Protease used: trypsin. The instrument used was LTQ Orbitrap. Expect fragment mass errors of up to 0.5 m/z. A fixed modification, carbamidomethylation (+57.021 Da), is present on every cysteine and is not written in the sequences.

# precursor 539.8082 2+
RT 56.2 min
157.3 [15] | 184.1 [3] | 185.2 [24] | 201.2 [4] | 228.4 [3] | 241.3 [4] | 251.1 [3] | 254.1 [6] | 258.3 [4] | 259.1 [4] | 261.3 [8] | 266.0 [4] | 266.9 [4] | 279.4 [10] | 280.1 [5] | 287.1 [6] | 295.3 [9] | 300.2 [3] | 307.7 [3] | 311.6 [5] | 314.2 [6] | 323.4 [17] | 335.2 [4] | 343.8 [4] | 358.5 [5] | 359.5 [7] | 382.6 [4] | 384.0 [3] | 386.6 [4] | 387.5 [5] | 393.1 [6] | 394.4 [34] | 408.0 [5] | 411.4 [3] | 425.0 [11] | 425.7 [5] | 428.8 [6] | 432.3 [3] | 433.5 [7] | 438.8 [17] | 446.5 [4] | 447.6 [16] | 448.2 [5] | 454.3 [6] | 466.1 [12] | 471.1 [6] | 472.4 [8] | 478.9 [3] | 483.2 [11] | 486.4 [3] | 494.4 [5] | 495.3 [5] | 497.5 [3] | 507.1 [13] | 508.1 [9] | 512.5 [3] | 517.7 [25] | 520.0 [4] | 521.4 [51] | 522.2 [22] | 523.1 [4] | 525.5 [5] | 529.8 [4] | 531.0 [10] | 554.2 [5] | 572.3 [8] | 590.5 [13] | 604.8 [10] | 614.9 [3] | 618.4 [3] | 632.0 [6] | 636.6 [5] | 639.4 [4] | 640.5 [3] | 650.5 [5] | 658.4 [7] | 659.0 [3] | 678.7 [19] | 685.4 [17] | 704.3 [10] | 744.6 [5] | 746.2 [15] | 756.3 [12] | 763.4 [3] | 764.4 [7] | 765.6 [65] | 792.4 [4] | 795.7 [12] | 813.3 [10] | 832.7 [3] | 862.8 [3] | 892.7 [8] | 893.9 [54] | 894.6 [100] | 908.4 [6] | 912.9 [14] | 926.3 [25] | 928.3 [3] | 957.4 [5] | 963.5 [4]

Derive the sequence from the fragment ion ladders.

The precursor appears at m/z 539.8082 with charge 2+; its neutral mass is 1077.602 Da.

y-ion ladder, read starting at the C-terminus, from H2O plus a proton (19.018):
y ion 323.4: +304.4 = an unread stretch
y ion 394.4: +71.0 = A
y ion 636.6: +242.2 = tentatively E + L/I, or K/Q + N, order unknown
y ion 765.6: +129.0 = E
y ion 894.6: +129.0 = E
Delta (MH+ - last y): 184.0 = tentatively A + L/I, or P + S, order unknown

The b ions, taken from the N-terminus, build up from a proton (1.007):
b2 185.2: +184.2 = tentatively A + L/I, or P + S, order unknown
b3 314.2: +129.0 = E
b5 572.3: +258.1 = maybe E + E
b6 685.4: +113.1 = L/I
b7 756.3: +70.9 = A
b8 813.3: +57.0 = G
From the last b ion to the whole peptide (MH+, less water): 247.3 = tentatively C(+57.02) + S, order unknown

Given the precursor mass, the b ion at 572.3 and the y ion at 636.6 break bonds that are 129.3 apart: E

Together the steps give <gap 184.2>EEELAG<gap 247.3>, with each open stretch written as its mass. Leu and Ile weigh the same, so both are written L.

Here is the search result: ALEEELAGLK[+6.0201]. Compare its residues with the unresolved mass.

- AL: calculated 184.121, observed 184.2
- LK[+6.0201]: calculated 247.199, observed 247.3
Total: 1077.601 Da calculated, 1077.602 Da from the precursor.

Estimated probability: 99%
Interpreted peaks:
y8: 894.6
y7: 765.6
y4: 394.4
b2: 185.2
y3: 323.4
y8-18^2: 438.8
b6: 685.4
a2: 157.3
b7: 756.3
prec-18^2: 531.0
b8: 813.3
b5: 572.3
b3: 314.2
y6: 636.6